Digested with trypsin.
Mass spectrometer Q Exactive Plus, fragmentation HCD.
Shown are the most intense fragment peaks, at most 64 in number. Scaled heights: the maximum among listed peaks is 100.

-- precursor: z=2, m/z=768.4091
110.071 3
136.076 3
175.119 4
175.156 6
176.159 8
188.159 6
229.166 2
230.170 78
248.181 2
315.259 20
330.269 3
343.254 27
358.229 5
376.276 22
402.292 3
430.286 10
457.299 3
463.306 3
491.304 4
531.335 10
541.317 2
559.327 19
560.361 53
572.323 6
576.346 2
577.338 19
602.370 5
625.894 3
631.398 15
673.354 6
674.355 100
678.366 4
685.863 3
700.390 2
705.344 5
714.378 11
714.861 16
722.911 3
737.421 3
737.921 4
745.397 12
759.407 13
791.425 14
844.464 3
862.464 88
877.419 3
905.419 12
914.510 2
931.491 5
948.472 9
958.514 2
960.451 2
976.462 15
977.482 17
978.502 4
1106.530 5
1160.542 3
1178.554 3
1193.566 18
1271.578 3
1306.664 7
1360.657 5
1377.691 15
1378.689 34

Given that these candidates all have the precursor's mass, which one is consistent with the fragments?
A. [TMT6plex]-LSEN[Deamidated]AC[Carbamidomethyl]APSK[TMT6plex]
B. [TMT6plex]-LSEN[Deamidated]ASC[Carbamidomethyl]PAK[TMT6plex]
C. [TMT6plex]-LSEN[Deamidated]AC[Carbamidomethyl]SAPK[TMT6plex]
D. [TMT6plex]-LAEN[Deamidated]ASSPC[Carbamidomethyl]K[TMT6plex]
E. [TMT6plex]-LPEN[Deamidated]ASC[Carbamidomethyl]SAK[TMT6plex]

Option A: [TMT6plex]-LSEN[Deamidated]AC[Carbamidomethyl]APSK[TMT6plex].

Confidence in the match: 99%
Peak identities:
b4 674.36
y6 862.46
whole tag 230.17
y3 560.36
b1 343.25
y1 376.28
a1 315.26
b3 559.33
y9 1193.57
y7 977.48
b7 976.46
y4 631.40
y5 791.43
parent-H2O++ 759.41
b6 905.42
b5 745.40
b2 430.29
a3 531.34
y8 1106.53
b9 1160.54
a2 402.29
y6-H2O 844.46
y2 463.31
b3-H2O 541.32